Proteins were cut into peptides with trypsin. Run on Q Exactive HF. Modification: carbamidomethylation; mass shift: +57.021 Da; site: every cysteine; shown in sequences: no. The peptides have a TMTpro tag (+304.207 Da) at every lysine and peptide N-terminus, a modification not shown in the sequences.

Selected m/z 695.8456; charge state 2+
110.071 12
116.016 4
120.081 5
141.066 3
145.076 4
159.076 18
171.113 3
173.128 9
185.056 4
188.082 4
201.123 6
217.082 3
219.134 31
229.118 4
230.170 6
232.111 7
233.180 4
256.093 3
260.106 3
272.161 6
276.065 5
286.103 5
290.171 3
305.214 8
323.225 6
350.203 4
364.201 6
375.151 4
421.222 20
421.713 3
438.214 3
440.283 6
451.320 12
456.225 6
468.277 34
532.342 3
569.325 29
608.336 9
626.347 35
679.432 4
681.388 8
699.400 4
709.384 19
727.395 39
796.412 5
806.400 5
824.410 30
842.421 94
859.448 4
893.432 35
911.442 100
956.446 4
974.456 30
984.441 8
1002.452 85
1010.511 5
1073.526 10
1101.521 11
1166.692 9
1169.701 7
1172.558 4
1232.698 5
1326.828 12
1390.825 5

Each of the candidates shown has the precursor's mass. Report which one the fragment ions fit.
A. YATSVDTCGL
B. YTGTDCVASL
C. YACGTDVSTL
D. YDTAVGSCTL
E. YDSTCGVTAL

YTGTDCVASL (B). b and y ions that find a matching peak: 2 for A, 10 for B, 1 for C, 1 for D and 1 for E.

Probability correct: 0.99
Labelled peaks: 141.066 -> internal-TG-H2O, 159.076 -> internal-TG, 171.113 -> internal-VA, 201.123 -> y2-H2O, 217.082 -> internal-TD, 219.134 -> y2, 232.111 -> internal-CV-CO, 260.106 -> internal-CV, 272.161 -> y3-H2O, 276.065 -> internal-DC, 290.171 -> y3, 305.214 -> intact tag, 375.151 -> internal-TGTD, 440.283 -> a1, 468.277 -> b1, 569.325 -> b2, 608.336 -> b3-H2O, 626.347 -> b3, 699.400 -> a4, 709.384 -> b4-H2O, 727.395 -> b4, 824.410 -> b5-H2O, 842.421 -> b5, 974.456 -> a6, 984.441 -> b6-H2O, 1002.452 -> b6, 1073.526 -> a7, 1101.521 -> b7, 1172.558 -> b8